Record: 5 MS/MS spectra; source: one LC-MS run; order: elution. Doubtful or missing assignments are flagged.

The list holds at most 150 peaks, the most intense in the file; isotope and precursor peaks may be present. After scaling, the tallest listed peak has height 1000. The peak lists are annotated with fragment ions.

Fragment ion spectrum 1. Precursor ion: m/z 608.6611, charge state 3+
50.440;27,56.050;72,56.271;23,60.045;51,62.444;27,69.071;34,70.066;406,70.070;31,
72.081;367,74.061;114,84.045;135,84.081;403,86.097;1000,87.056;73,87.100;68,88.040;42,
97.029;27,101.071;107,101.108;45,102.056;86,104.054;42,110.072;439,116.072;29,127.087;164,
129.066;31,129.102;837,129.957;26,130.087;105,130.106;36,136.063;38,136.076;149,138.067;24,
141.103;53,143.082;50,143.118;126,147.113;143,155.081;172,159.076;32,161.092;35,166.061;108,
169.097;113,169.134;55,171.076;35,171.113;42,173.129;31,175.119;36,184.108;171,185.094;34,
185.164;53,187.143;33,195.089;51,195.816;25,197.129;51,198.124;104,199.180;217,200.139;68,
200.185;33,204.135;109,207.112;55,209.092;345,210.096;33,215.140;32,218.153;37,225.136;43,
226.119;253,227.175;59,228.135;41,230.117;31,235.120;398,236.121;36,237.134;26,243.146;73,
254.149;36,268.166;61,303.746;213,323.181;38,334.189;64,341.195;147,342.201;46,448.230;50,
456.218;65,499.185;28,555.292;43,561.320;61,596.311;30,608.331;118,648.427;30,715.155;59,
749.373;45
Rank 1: no reliable match

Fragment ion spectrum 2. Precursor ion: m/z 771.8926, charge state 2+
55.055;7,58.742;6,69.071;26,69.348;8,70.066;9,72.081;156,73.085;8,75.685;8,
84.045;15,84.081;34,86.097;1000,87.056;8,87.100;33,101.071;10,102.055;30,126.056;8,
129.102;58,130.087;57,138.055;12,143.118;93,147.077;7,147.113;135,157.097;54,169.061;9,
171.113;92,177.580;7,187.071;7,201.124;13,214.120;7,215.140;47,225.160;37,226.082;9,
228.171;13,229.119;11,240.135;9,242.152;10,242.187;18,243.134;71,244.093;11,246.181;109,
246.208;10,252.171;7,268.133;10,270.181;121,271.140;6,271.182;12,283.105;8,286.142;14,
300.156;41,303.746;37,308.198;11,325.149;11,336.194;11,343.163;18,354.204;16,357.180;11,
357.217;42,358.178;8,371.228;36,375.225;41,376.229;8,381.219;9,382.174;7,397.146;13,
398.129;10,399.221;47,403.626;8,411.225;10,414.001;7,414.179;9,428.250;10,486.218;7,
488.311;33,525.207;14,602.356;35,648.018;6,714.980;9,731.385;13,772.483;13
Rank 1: no confident match

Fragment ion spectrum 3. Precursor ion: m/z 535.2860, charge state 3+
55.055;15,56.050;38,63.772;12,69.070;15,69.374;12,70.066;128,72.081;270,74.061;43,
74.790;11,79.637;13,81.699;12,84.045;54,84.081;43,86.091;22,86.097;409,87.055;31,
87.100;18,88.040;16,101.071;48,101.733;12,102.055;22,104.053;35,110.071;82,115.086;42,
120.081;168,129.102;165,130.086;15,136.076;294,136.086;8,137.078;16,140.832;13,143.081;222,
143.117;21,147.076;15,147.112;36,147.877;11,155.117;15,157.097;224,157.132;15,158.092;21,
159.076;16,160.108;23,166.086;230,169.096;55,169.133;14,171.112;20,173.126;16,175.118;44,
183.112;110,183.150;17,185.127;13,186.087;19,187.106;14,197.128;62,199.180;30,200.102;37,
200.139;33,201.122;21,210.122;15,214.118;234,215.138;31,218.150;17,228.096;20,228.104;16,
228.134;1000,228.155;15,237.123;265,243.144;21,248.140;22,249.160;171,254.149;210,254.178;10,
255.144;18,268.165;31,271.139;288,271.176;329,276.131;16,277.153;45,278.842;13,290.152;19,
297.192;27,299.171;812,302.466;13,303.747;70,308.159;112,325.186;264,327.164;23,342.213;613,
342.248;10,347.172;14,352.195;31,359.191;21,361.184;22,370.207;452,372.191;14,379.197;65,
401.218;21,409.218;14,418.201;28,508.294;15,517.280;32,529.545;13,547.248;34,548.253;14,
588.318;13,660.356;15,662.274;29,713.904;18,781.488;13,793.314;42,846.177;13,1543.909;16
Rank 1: unidentified

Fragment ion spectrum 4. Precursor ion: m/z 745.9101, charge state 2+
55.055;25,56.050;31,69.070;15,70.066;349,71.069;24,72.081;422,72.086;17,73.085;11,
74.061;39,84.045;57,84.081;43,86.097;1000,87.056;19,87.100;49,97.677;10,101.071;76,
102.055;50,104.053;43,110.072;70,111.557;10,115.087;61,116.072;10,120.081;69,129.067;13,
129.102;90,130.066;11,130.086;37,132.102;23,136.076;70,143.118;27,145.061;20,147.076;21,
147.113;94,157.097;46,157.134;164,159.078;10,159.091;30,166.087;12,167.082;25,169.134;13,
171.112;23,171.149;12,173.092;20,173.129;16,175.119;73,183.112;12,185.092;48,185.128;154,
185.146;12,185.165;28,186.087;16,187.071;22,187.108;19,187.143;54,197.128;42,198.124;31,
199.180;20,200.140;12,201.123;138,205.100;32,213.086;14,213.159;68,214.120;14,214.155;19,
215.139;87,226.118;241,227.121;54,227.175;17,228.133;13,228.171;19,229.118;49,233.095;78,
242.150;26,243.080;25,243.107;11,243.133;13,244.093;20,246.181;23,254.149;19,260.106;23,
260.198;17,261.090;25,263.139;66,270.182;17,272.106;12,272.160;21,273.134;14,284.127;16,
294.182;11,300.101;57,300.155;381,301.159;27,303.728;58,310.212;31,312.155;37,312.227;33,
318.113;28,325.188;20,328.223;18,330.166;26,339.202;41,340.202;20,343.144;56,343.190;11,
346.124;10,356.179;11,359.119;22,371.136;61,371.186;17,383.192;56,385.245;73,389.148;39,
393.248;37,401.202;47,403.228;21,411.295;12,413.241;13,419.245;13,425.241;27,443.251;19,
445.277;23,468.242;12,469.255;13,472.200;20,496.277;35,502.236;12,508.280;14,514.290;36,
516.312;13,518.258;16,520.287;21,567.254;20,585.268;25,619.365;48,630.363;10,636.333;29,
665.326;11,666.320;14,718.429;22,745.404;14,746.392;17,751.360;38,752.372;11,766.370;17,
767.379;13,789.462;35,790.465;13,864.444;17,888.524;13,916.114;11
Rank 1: unassigned

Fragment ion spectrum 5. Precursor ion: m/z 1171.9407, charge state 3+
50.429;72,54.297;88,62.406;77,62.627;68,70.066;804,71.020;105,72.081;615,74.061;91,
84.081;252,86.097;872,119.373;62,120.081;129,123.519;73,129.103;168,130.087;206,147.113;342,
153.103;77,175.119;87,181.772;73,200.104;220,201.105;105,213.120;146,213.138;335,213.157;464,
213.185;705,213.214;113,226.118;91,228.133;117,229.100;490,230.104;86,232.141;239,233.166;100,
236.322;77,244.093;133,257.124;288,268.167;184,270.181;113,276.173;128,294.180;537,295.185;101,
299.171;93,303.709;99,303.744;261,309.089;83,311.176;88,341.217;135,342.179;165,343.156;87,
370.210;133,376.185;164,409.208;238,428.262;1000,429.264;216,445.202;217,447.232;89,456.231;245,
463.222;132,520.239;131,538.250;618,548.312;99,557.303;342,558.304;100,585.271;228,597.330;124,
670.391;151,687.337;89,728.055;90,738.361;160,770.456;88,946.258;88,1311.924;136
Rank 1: unidentified

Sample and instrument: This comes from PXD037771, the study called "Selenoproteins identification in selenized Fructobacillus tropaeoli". Material from Fructobacillus tropaeoli was analysed. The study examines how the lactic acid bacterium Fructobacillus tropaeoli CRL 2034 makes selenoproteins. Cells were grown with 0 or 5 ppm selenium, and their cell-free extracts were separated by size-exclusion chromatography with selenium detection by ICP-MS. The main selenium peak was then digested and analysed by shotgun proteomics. Sample conditions: strain: CRL 2034; material: cell-free extract; medium: MRSf; time: 24 h growth; extract: size-exclusion chromatography selenium peak fraction, trypsin digest. The proteins were cleaved with trypsin. Fragmentation: HCD; instrument: Q Exactive HF.